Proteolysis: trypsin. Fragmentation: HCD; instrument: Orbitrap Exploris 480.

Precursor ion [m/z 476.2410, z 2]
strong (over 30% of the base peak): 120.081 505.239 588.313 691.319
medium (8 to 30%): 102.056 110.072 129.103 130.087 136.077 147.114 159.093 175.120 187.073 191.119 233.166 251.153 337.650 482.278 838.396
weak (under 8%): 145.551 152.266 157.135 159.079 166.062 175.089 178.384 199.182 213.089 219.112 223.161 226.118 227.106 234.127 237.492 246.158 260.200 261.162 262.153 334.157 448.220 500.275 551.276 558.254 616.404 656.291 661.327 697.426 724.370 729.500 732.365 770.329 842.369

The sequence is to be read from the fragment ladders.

The precursor is at m/z 476.2410, its charge is 2+, and its neutral mass is 950.467 Da.

The y series is read from the C-terminus and starts from water plus a proton (19.018):
y1 175.120: +156.102 = R
y2 262.153: +87.033 = S
y(n) 448.220: +186.067 = a gap (could be W, or A + D, or E + G, in either order)
y(n) 505.239: +57.019 = G
y(n) 691.319: +186.080 = W
y(n) 838.396: +147.077 = F
Remainder from the last y ion to MH+: 113.08 = L/I

Reading, N- to C-terminus: LFWG<186.067>SR (unresolved stretches are given as masses). L stands for leucine or isoleucine, which have the same mass.

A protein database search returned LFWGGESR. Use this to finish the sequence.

- GE: calculated 186.064, observed 186.067
The whole peptide comes to 950.461 Da, against 950.467 measured.

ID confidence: 99%
Ion assignments:
| m/z | ion |
|---|---|
| 120.08 | immonium F |
| 691.32 | y(6) |
| 505.24 | y(5) |
| 233.17 | a(2) |
| 159.09 | immonium W |
| 175.12 | y(1) |
| 337.65 | y(6)-NH3++ |
| 838.40 | y(7) |
| 102.06 | immonium E |
| 187.07 | GE internal |
| 262.15 | y(2) |
| 334.16 | FW internal |
| 261.16 | b(2) |
| 448.22 | y(4) |
| 159.08 | GE-CO internal |